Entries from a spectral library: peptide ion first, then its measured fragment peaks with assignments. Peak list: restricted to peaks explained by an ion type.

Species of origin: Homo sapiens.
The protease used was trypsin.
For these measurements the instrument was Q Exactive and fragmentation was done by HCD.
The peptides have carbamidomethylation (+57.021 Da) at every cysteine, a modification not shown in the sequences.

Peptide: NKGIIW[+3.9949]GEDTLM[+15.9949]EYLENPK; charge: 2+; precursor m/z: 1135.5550
413.250: 100 <b4>
244.165: 91 <y2>
1104.053: 66 <precursor-CH4SO 2+ M+1>
526.333: 65 <b5>
129.102: 56 <y1-H2O>
243.145: 56 <b2>
300.166: 54 <b3>
1554.696: 52 <y13>
358.207: 50 <y3>
1103.552: 44 <precursor-CH4SO 2+>
1127.044: 42 <precursor-NH3 2+>
1490.696: 39 <y13-CH4SO>
1744.769: 38 <y14>
226.118: 36 <b2-NH3>
385.255: 36 <a4>
1680.771: 32 <y14-CH4SO>
600.333: 32 <y5>
487.250: 28 <y4>
763.397: 27 <y6>
1857.856: 26 <y15>
716.407: 25 <b6>
1793.853: 24 <y15-CH4SO>
498.339: 21 <a5>
282.155: 21 <b3-H2O>
1126.547: 20 <precursor-H2O 2+>
341.181: 20 <y3-NH3>
892.439: 18 <y7>
1368.631: 18 <y11>
1727.749: 17 <y14-NH3>
975.477: 17 <y8-CH4SO>
2027.953: 17 <y17>
1253.605: 17 <y10>
226.154: 16 <y2-H2O>
1039.475: 16 <y8>
1017.498: 15 <b9>
396.223: 15 <b4-NH3>
1304.633: 14 <y11-CH4SO>
1189.609: 14 <y10-CH4SO>
412.291: 13 <internal KGII>
147.112: 13 <y1>
509.306: 12 <b5-NH3>
1497.677: 12 <y12>
1963.948: 12 <y17-CH4SO>
284.196: 11 <internal GII>
1231.625: 10 <b11>
283.140: 10 <b3-NH3>
1433.676: 9 <y12-CH4SO>
1152.559: 9 <y9>
ID confidence: 0.90

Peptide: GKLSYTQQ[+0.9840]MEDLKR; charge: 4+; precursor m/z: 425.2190
136.076: 100 <imm Y>
516.245: 92 <y8-NH3 2+>
660.366: 82 <y5>
175.119: 63 <y1>
531.326: 63 <y4>
451.723: 62 <y7-H2O 2+>
208.652: 59 <y3 2+>
416.297: 53 <y3>
515.752: 53 <y8-H2O 2+>
303.214: 44 <y2>
396.207: 44 <y6 2+>
791.406: 43 <y6>
104.053: 33 <imm M>
549.303: 28 <b5>
321.682: 26 <y5-H2O 2+>
186.124: 25 <b2>
281.197: 23 <b3-H2O>
386.239: 22 <b4>
102.055: 22 <imm E>
920.449: 21 <y7>
101.071: 21 <imm Q>
233.095: 18 <internal Q[+0.9840]M-CO>
460.728: 17 <y7 2+>
230.113: 17 <internal TQ>
642.357: 16 <y5-H2O>
212.103: 13 <internal TQ-H2O>
261.090: 13 <internal Q[+0.9840]M>
266.165: 13 <y4 2+>
330.687: 11 <y5 2+>
201.123: 11 <internal LS>
376.117: 10 <internal MED>
521.309: 9 <a5>
299.207: 9 <b3>
368.228: 8 <b4-H2O>
286.188: 8 <y2-NH3>
ID confidence: 0.98

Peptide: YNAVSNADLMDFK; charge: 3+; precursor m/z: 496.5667
294.181: 100 <y2>
349.150: 78 <b3>
540.248: 67 <y4>
278.113: 52 <b2>
653.331: 50 <y5>
136.076: 49 <imm Y>
768.358: 45 <y6>
409.208: 39 <y3>
147.113: 34 <y1>
129.102: 28 <y1-H2O>
448.218: 21 <b4>
360.158: 18 <internal DLM>
201.123: 18 <internal DL-CO>
120.081: 16 <imm F>
130.086: 13 <y1-NH3>
247.075: 13 <internal MD>
229.118: 12 <internal DL>
420.224: 12 <a4>
202.082: 10 <internal SN>
839.392: 10 <y7>
143.118: 9 <internal AV-CO>
186.087: 9 <internal NA>
285.156: 8 <internal NAV>
104.053: 8 <imm M>
649.294: 8 <b6>
276.170: 8 <y2-H2O>
517.240: 7 <b5-H2O>
475.184: 7 <internal DLMD>
261.086: 7 <b2-NH3>
158.092: 7 <internal NA-CO>
187.071: 6 <internal AD>
632.265: 6 <b6-NH3>
631.282: 5 <b6-H2O>
388.146: 5 <internal SNAD>
522.237: 5 <y4-H2O>
171.113: 4 <internal AV>
391.197: 4 <y3-H2O>
184.072: 4 <internal SN-H2O>
1040.476: 4 <y9>
750.346: 4 <y6-H2O>
535.254: 4 <b5>
720.329: 4 <b7>
372.187: 4 <internal NAVS>
159.076: 4 <internal AD-CO>
273.120: 3 <internal SNA>
ID confidence: 0.99